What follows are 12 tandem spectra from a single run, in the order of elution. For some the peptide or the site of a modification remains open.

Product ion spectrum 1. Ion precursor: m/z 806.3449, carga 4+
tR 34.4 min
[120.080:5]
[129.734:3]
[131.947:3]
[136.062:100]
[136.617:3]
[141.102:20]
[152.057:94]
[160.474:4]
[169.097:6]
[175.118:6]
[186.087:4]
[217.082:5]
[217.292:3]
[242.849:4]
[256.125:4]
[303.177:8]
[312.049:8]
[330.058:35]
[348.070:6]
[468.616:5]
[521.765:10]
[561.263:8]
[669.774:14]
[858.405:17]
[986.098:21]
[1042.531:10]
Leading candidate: APSEEELHGDQTDFGQGSQS(+79.97)PQKQEEQR, 70%; or APSEEELHGDQTDFGQGS(+79.97)QSPQKQEEQR, 20%
Taxon: Homo sapiens
Neutral mass: 3221.350 Da
Ion assignments, taking the likeliest candidate:
141.102,a2+
858.405,y15-H3PO4++
1042.531,y8+
521.765,y8++
303.177,y2+
561.263,y4+
169.097,b2+
175.118,y1+
120.080,imm. F
256.125,b3+

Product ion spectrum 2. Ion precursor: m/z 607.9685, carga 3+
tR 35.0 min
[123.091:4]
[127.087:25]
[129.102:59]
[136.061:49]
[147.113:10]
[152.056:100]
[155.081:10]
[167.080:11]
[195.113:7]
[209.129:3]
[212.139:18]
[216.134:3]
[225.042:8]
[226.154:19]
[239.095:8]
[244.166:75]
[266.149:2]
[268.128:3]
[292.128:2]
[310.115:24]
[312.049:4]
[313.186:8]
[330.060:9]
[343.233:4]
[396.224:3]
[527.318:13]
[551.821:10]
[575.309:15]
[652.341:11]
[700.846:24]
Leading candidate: KT(+79.97)PSKPPAQLS(+79.97)PSVPK, 80%; or KTPS(+79.97)KPPAQLS(+79.97)PSVPK, 5%
Taxon: Homo sapiens
Neutral mass: 1820.884 Da
Ion assignments, taking the likeliest candidate:
244.166,y2+
129.102,y1-H2O+
310.115,b2+
226.154,y2-H2O+
212.139,b2-H3PO4+
575.309,parent-H3PO4+++
527.318,y5+
147.113,y1+
551.821,y11-H3PO4++
313.186,int PSK
343.233,y3+
396.224,b4-H3PO4+
266.149,int PPA

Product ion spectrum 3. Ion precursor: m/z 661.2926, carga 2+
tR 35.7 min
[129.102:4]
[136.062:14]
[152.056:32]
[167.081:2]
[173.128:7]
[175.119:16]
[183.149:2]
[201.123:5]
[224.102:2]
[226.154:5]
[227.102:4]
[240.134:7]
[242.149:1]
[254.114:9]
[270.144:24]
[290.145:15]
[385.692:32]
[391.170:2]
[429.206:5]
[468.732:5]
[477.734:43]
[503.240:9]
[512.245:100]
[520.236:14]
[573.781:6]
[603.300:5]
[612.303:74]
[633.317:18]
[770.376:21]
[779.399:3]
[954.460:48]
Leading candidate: SLS(+79.97)PSHLTEDR, 99%
PTMs: phosphorylation on S3
Explained intensity: 80%
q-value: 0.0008
Taxon: Homo sapiens
Neutral mass: 1320.571 Da
Ion assignments:
512.245,y9-H3PO4++
612.303,parent-H3PO4++
954.460,y8+
477.734,y8++
385.692,y6++
270.144,b3-H3PO4+
770.376,y6+
633.317,y5+
175.119,y1+
290.145,y2+
520.236,y4+
173.128,a2+
468.732,y8-H2O++
201.123,b2+
429.206,y7++

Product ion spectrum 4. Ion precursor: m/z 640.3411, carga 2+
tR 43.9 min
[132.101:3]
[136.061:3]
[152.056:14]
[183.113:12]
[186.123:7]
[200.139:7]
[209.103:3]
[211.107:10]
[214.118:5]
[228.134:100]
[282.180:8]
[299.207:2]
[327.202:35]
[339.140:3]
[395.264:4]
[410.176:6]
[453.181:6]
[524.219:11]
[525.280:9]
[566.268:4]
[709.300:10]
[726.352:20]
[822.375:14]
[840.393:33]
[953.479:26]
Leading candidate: VLNLT(+79.97)ERQVK, 60%; or none of these, 40%
Neutral mass: 1278.668 Da
Ion assignments:
327.202,b3+
840.393,y6+
953.479,y7+
822.375,y6-H2O+
299.207,a3+

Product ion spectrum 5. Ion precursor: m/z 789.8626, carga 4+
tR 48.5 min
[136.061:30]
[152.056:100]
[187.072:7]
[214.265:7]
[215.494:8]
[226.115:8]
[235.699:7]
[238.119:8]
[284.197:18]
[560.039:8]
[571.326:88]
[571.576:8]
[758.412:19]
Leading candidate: LGLAVIHGEAQC(+57.02)TELDMDDGRHS(+79.97)PPMVK, 45%; or LGLAVIHGEAQC(+57.02)T(+79.97)ELDMDDGRHSPPMVK, 15%; or none of these, 40%
Neutral mass: 3155.421 Da
Ion assignments, taking the likeliest candidate:
571.326,y5+
284.197,b3+

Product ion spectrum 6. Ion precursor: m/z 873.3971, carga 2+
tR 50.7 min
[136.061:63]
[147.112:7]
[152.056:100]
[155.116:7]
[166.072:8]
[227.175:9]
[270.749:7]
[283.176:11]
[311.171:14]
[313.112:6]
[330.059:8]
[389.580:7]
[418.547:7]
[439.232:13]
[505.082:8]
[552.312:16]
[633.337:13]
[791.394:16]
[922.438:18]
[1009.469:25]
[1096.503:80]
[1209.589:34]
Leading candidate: AGS(+79.97)LQLSSMSAGNSSLR, 90%
PTMs: phosphorylation on S3
Explained intensity: 48%
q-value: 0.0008
Taxon: Homo sapiens
Neutral mass: 1744.780 Da
Ion assignments:
1096.503,y11+
1209.589,y12+
1009.469,y10+
922.438,y9+
552.312,b6-H3PO4+
791.394,y8+
311.171,b4-H3PO4+
439.232,b5-H3PO4+
633.337,y6+

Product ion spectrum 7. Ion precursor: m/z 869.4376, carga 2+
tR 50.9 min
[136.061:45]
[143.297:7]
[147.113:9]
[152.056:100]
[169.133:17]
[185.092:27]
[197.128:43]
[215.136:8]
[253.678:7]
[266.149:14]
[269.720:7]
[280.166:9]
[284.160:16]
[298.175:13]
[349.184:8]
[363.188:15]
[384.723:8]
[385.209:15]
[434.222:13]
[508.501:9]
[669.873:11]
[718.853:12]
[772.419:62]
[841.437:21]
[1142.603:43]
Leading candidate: LTSPVTSIS(+79.97)PIQASEK, 95%; or LTSPVTS(+79.97)ISPIQASEK, 5%
PTMs: phosphorylation on S9
Explained intensity: 59%
Taxon: Homo sapiens
Neutral mass: 1736.861 Da
Ion assignments, taking the likeliest candidate:
772.419,y7+
1142.603,y11-H3PO4+
197.128,b2-H2O+
185.092,int SP
841.437,y8-H3PO4+
284.160,b3-H2O+
385.209,int TSPV
363.188,y3+
298.175,int PVT
434.222,y4+
718.853,y13++
669.873,y13-H3PO4++
280.166,int PVT-H2O
147.113,y1+
215.136,b2+

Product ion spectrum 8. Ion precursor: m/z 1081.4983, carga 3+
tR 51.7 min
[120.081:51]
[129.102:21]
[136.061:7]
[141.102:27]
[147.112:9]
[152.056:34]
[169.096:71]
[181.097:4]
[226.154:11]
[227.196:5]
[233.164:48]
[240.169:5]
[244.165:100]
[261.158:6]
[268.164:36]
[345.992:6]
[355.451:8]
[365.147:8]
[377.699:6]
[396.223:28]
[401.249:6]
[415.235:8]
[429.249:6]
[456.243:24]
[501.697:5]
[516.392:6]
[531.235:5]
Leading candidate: FLPAVQSSSFASSTHC(+57.02)QTLQNNITS(+79.97)PDPK, 50%; or FLPAVQSSSFASSTHC(+57.02)QTLQNNIT(+79.97)SPDPK, 10%; or none of these, 40%
Neutral mass: 3241.473 Da
Ion assignments, taking the likeliest candidate:
244.165,y2+
169.096,int PA
120.081,imm. F
233.164,a2+
268.164,int PAV
396.223,int PAVQ
141.102,int PA-CO
456.243,y4+
129.102,y1-H2O+
226.154,y2-H2O+
147.112,y1+
261.158,b2+
429.249,b4+

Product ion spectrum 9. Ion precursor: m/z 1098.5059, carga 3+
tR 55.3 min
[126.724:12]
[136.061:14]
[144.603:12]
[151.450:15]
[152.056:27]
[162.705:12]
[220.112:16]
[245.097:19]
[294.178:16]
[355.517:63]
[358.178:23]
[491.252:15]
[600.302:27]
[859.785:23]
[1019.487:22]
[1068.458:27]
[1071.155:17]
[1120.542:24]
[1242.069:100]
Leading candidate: M(+15.99)PLLELGGETTPPLSTERS(+79.97)PEAVGSEC(+57.02)PSR, 20%; or M(+15.99)PLLELGGETTPPLSTERSPEAVGSEC(+57.02)PS(+79.97)R, 15%; or M(+15.99)PLLELGGETTPPLSTERSPEAVGS(+79.97)EC(+57.02)PSR, 15%; or M(+15.99)PLLELGGETTPPLS(+79.97)TERSPEAVGSEC(+57.02)PSR, 5%; or none of these, 45%
Neutral mass: 3292.496 Da
Ion assignments, taking the likeliest candidate:
1242.069,y24-H3PO4++
600.302,b5+
1068.458,y19++
1120.542,y21-H3PO4++
358.178,b3+
1019.487,y19-H3PO4++
245.097,b2+

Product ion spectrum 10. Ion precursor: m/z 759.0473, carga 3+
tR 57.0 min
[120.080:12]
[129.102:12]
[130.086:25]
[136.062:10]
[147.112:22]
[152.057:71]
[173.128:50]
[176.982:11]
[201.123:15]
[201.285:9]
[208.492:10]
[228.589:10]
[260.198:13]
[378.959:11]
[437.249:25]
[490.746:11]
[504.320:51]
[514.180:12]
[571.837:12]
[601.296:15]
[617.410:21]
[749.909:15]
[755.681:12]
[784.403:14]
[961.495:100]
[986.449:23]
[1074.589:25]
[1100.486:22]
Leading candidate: no reliable match
Neutral mass: 2274.120 Da

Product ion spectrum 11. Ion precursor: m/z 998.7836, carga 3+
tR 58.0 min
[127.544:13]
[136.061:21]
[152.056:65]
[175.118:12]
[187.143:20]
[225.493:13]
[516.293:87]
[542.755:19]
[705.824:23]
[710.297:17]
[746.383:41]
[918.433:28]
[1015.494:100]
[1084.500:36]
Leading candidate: TLNAEGTDALGPNVDGTSVS(+79.97)PGDTEPMIR, 60%; or none of these, 40%
Neutral mass: 2993.329 Da
Ion assignments:
516.293,y4+
746.383,y6+
1084.500,y10-H3PO4+
918.433,y8+
187.143,a2+
542.755,y10-H3PO4++
175.118,y1+

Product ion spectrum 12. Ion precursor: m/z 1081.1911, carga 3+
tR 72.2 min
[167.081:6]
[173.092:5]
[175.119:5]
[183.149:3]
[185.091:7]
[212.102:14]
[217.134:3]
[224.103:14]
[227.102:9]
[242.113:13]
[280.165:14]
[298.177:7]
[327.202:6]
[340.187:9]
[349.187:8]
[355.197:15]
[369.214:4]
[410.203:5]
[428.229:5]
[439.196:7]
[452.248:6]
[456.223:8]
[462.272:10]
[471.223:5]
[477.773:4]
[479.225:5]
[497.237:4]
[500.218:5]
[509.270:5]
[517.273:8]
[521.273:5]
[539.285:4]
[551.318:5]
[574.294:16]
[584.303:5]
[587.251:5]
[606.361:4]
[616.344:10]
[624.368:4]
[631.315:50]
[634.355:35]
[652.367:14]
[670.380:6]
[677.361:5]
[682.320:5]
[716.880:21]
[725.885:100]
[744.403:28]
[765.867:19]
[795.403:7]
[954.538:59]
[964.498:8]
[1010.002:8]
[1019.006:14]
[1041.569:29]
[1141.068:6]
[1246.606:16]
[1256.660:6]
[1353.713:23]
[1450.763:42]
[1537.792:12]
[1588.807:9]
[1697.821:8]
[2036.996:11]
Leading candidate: ATS(+79.97)LPSIPNPFPELC(+57.02)SPPSQSPILGGPSSAR, 65%; or ATSLPS(+79.97)IPNPFPELC(+57.02)SPPSQSPILGGPSSAR, 30%
Taxon: Homo sapiens
Neutral mass: 3240.551 Da
Ion assignments, taking the likeliest candidate:
725.885,y15++
954.538,y10+
631.315,y7+
1450.763,y15+
1041.569,y11+
744.403,y8+
1353.713,y14+
716.880,y15-H2O++
574.294,y6+
1246.606,y24++
355.197,b4-H3PO4+
1019.006,y20++
652.367,b7-H3PO4+
280.165,int LPS-H2O
212.102,int PN
242.113,b3-H3PO4+
1537.792,y16+
2036.996,y20+
227.102,int PE
340.187,int PEL
1697.821,y17+
517.273,y5+
456.223,int PNPF
1010.002,y20-H2O++
298.177,int LPS
185.091,int PS
452.248,b5-H3PO4+
167.081,int PS-H2O
1141.068,y22++
1256.660,y13+
175.119,y1+
509.270,int PSIPN
173.092,b2+
410.203,int PPSQ
587.251,int PELC(+57.02)S
471.223,int PFPE
682.320,int PNPFPE
677.361,y14++
500.218,int PELC(+57.02)
539.285,b6-H3PO4+
477.773,y10++
497.237,int PPSQS

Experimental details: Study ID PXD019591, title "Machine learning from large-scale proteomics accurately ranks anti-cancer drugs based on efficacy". The biological source of the sample is Homo sapiens. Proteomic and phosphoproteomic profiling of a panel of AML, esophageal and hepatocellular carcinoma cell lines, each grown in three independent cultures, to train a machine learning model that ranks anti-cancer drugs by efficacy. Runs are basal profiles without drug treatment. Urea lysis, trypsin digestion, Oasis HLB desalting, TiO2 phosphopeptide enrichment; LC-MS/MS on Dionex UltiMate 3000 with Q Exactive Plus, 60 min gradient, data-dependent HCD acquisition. Conditions of this sample: material: cancer cell line. The peptides result from digestion with trypsin. Instrument of acquisition: Q Exactive Plus.